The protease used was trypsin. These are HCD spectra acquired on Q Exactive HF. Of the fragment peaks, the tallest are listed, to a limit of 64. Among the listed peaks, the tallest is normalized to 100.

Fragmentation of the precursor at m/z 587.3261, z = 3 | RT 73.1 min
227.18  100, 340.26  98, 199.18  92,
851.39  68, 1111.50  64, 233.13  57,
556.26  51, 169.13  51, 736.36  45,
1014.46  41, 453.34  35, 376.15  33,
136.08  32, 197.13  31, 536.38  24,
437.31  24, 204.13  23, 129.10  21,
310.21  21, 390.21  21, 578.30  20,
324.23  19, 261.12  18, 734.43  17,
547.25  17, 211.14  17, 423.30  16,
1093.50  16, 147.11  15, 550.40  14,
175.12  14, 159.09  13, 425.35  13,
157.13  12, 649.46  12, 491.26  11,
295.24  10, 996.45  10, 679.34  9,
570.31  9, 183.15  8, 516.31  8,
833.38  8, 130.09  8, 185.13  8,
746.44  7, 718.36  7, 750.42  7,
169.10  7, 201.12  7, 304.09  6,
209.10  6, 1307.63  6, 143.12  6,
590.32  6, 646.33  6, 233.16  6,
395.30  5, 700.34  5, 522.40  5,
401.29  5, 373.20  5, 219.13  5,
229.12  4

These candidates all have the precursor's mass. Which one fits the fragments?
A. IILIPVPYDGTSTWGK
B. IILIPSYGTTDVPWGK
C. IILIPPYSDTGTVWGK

IILIPVPYDGTSTWGK, labeled A. Matched b and y fragment ions: 17 for A, 8 for B and 9 for C.

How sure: 0.99
Fragment assignments: 129.10 y1-H2O; 130.09 y1-NH3; 136.08 imm. Y; 147.11 y1; 159.09 imm. W; 169.13 int(PV-CO); 183.15 int(IP-CO); 197.13 int(PV); 199.18 a2; 204.13 y2; 211.14 int(IP); 227.18 b2; 233.13 int(PY-CO); 261.12 int(PY); 310.21 int(IPV); 324.23 int(LIP); 340.26 b3; 376.15 int(PYD); 390.21 y3; 423.30 int(LIPV); 425.35 a4; 437.31 int(ILIP); 453.34 b4; 491.26 y4; 522.40 a5; 547.25 y10-H2O++; 550.40 b5; 556.26 y10++; 578.30 y5; 649.46 b6; 679.34 y6; 718.36 y7-H2O; 736.36 y7; 833.38 y8-H2O; 851.39 y8; 996.45 y9-H2O; 1014.46 y9; 1093.50 y10-H2O; 1111.50 y10; 1307.63 y12